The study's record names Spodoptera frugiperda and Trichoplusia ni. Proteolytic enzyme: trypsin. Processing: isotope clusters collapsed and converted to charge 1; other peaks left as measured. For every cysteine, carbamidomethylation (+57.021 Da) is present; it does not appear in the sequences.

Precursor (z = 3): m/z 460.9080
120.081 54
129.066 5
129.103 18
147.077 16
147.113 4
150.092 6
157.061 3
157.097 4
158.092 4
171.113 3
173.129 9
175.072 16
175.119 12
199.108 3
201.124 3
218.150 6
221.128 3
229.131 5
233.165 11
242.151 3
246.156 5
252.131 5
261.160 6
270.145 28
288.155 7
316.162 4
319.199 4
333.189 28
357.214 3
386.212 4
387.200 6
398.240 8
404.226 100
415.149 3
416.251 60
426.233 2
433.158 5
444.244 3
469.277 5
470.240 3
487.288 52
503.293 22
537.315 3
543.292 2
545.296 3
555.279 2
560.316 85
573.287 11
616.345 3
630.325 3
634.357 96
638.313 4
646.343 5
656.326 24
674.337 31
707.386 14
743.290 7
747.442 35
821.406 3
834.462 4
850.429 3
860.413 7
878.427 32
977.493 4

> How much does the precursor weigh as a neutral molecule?
A neutral mass of 1379.702 Da follows from (m/z − 1.00728) × 3.

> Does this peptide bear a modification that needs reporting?
The answer is yes: deamidation on N3.

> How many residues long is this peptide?
Residue count: 13.

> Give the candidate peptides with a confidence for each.
KLN(deam)SETFGVASAR
Certainty: 0.98

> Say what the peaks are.
404.23 (y4), 560.32 (y6), 416.25 (a4), 120.08 (F immonium), 878.43 (b8), 674.34 (b6), 333.19 (y3), 656.33 (b6-H2O), 503.29 (y5), 129.10 (internal-GV-CO), 707.39 (y7), 175.12 (y1), 573.29 (b5), 860.41 (b8-H2O), 387.20 (y4-NH3), 229.13 (y2-NH3), 646.34 (a6), 433.16 (internal-N(deam)SET), 246.16 (y2), 158.09 (y1-NH3), 386.21 (y4-H2O), 977.49 (b9), 316.16 (y3-NH3), 157.10 (internal-GV), 444.24 (b4), 357.21 (b3), 171.11 (internal-VA), 545.30 (a5), 821.41 (b7), 850.43 (a8), 555.28 (b5-H2O), 543.29 (y6-NH3), 426.23 (b4-H2O)

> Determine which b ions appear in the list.
b3, b4, b5, b6, b7, b8 and b9.

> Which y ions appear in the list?
y1, y2, y3, y4, y5, y6 and y7.